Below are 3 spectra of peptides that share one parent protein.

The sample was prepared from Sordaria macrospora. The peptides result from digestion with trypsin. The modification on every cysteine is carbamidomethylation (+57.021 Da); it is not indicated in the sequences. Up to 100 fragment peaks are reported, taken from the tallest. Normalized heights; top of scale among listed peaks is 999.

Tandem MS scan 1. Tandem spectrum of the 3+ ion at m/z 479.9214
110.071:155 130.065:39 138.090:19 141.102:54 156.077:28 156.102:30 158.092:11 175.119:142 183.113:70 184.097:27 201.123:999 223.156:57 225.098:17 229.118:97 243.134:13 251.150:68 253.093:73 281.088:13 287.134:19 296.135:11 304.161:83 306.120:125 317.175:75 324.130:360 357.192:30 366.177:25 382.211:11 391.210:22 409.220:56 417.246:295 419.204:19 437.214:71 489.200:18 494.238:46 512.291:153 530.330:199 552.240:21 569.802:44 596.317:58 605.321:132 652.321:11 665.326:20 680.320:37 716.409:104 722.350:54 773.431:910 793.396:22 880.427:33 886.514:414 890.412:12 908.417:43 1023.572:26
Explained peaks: 175.12 -> y(1) +R, 304.16 -> y(2) +E, 417.25 -> y(3) +L, 530.33 -> y(4) +L, 716.41 -> y(5) +W, 773.43 -> y(6) +G, 886.51 -> y(7) +L, 1023.57 -> y(8) +H, 512.29 -> y(8) 2+, 569.80 -> y(9) 2+ +D, 605.32 -> y(10) 2+ +A, 229.12 -> b(2) +DL, 552.24 -> b(5) +ADH, 665.33 -> b(6) +L, 722.35 -> b(7) +G, 158.09 -> y(1)-NH3, 287.13 -> y(2)-NH3, 596.32 -> y(10)-H2O 2+, 890.41 -> b(8)-H2O, 201.12 -> a(2), 223.16 -> HL-CO internal, 225.10 -> DH-CO internal, 243.13 -> LE internal, 251.15 -> HL internal, 253.09 -> DH internal, 324.13 -> ADH internal, 357.19 -> LGW internal, 366.18 -> DHL internal, 437.21 -> LADH internal, 110.07 -> immonium H
Interpretation: DLADHLGWLLER (confidence 0.99)

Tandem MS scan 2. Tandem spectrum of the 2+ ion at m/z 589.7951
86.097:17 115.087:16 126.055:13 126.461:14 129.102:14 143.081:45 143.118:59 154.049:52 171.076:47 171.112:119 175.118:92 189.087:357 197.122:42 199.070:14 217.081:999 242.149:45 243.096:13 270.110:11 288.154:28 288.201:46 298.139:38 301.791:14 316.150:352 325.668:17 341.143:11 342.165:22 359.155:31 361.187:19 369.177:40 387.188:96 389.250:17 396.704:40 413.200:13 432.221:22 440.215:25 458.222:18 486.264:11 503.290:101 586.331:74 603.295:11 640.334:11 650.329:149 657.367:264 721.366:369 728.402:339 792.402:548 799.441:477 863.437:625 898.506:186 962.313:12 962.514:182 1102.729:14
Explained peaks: 175.12 -> y(1) +R, 288.20 -> y(2) +L, 389.25 -> y(3) +T, 503.29 -> y(4) +N, 650.33 -> y(5) +M[Oxidation], 325.67 -> y(5) 2+, 721.37 -> y(6) +A, 361.19 -> y(6) 2+, 792.40 -> y(7) +A, 396.70 -> y(7) 2+, 863.44 -> y(8) +A, 432.22 -> y(8) 2+, 962.51 -> y(9) +V, 217.08 -> b(2) +SE, 316.15 -> b(3) +V, 387.19 -> b(4) +A, 458.22 -> b(5) +A, 486.26 -> y(4)-NH3, 586.33 -> y(5)-CH4SO, 657.37 -> y(6)-CH4SO, 728.40 -> y(7)-CH4SO, 799.44 -> y(8)-CH4SO, 898.51 -> y(9)-CH4SO, 199.07 -> b(2)-H2O, 298.14 -> b(3)-H2O, 369.18 -> b(4)-H2O, 440.22 -> b(5)-H2O, 189.09 -> a(2), 288.15 -> a(3), 115.09 -> AA-CO internal, 143.08 -> AA internal, 143.12 -> VA-CO internal, 171.11 -> VA internal, 242.15 -> VAA internal, 86.10 -> immonium L/I
Interpretation: SEVAAAM[Oxidation]NTLR (confidence 0.99)

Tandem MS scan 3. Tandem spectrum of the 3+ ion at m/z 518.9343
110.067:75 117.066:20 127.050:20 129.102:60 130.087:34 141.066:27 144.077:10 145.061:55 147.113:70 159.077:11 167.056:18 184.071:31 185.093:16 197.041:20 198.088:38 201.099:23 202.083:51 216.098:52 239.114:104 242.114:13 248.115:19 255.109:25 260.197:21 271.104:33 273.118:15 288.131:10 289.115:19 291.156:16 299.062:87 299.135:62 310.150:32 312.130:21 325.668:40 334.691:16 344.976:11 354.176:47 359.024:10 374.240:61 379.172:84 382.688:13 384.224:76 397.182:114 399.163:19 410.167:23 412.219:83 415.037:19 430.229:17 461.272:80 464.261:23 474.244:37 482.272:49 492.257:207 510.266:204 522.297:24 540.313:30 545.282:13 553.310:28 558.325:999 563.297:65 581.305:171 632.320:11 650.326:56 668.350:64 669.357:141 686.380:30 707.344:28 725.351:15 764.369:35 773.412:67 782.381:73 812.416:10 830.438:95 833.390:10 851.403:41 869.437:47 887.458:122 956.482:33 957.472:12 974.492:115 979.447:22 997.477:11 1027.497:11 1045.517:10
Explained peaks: 147.11 -> y(1) +K, 260.20 -> y(2) +I, 374.24 -> y(4) +GG, 461.27 -> y(5) +S, 558.33 -> y(6) +P, 686.38 -> y(7) +Q, 773.41 -> y(8) +S, 830.44 -> y(9) +G, 887.46 -> y(10) +G, 974.49 -> y(11) +S, 1045.52 -> y(12) +A, 239.11 -> b(2) +HT, 310.15 -> b(3) +A, 397.18 -> b(4) +S, 510.27 -> b(5) +I, 581.31 -> b(6) +A, 291.16 -> b(6) 2+, 725.35 -> b(8) +SG, 782.38 -> b(9) +G, 997.48 -> b(11) +SQ, 129.10 -> y(1)-H2O, 130.09 -> y(1)-NH3, 540.31 -> y(6)-H2O, 669.36 -> y(7)-NH3, 334.69 -> y(7)-H2O 2+, 956.48 -> y(11)-H2O, 957.47 -> y(11)-NH3, 379.17 -> b(4)-H2O, 492.26 -> b(5)-H2O, 563.30 -> b(6)-H2O, 650.33 -> b(7)-H2O, 325.67 -> b(7)-H2O 2+, 707.34 -> b(8)-H2O, 354.18 -> b(8)-H2O 2+, 764.37 -> b(9)-H2O, 382.69 -> b(9)-H2O 2+, 851.40 -> b(10)-H2O, 482.27 -> a(5), 553.31 -> a(6), 117.07 -> SG-CO internal, 127.05 -> SG-H2O internal, 141.07 -> AS-H2O internal, 145.06 -> SG internal, 159.08 -> AS internal, 184.07 -> SGG-H2O internal, 185.09 -> PS internal, 198.09 -> SQ-H2O internal, 202.08 -> SGG internal, 216.10 -> SQ internal, 242.11 -> PSG internal, 255.11 -> GSQ-H2O internal, 273.12 -> GSQ internal, 289.12 -> SGGS internal, 299.14 -> PSGG internal, 412.22 -> PSGGI internal
Interpretation: HTASIASGGSQPSGGIK (confidence 0.99)

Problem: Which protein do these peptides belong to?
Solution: Vps41 beta-propeller domain-containing protein (SMACR_07507, A0A8S8ZB61).

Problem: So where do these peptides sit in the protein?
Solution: HTASIASGGSQPSGGIK (514-530), DLADHLGWLLER (681-692), SEVAAAMNTLR (1179-1189).

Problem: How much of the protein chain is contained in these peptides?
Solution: The sequence coverage is 40 of 1354 residues, equal to 3%.